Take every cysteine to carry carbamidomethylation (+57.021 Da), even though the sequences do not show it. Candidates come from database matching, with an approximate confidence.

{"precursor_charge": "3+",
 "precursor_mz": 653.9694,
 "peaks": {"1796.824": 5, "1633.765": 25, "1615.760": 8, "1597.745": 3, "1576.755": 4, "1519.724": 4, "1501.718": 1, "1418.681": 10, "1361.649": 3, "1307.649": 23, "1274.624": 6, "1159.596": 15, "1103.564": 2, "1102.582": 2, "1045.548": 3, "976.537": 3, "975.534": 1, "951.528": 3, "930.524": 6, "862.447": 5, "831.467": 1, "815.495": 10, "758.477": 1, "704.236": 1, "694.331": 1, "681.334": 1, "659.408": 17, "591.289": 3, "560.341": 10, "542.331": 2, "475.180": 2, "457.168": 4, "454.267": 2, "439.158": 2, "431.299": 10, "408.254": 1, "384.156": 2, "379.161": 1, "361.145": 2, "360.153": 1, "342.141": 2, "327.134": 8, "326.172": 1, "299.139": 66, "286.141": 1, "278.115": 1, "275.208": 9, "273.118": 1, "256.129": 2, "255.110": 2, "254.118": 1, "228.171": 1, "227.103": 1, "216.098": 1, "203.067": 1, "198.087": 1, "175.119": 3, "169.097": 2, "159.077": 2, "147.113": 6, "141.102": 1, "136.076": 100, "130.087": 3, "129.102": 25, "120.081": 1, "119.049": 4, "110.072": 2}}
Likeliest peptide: YYGGTGSDGGDDGVVEGVKK
Probability correct: 99%
Modifications: none; Theoretical neutral mass: 1958.8858 Da; Precursor mass error: +0.3 ppm; Protein's organism: Brachypodium distachyon; Neutral mass: 1958.886 Da
Fragment ions:
129.102: y1-H2O
130.087: y1-NH3
136.076: imm Y
147.113: y1
159.077: internal-GT
198.087: internal-GGT-H2O
203.067: internal-SD
216.098: internal-GGT
228.171: internal-VK
273.118: internal-GGTG
275.208: y2
278.115: internal-YGG
286.141: internal-VEG
299.139: a2
327.134: b2
379.161: internal-YGGT
384.156: b3
408.254: y8^2
431.299: y4
542.331: y5-H2O
560.341: y5
659.408: y6
681.334: y14^2
758.477: y7
815.495: y8
930.524: y9
1045.548: y10
1102.582: y11
1159.596: y12
1274.624: y13
1361.649: y14
1418.681: y15
1501.718: y16-H2O
1519.724: y16
1576.755: y17
1615.760: y18-H2O
1633.765: y18
1796.824: y19

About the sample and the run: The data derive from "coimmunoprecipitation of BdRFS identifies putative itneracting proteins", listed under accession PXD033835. Organism of origin: Brachypodium distachyon. enzyme=trypsin. Mass spectrometer used: Q Exactive HF. The software merged each recognised isotope cluster into one peak at charge 1.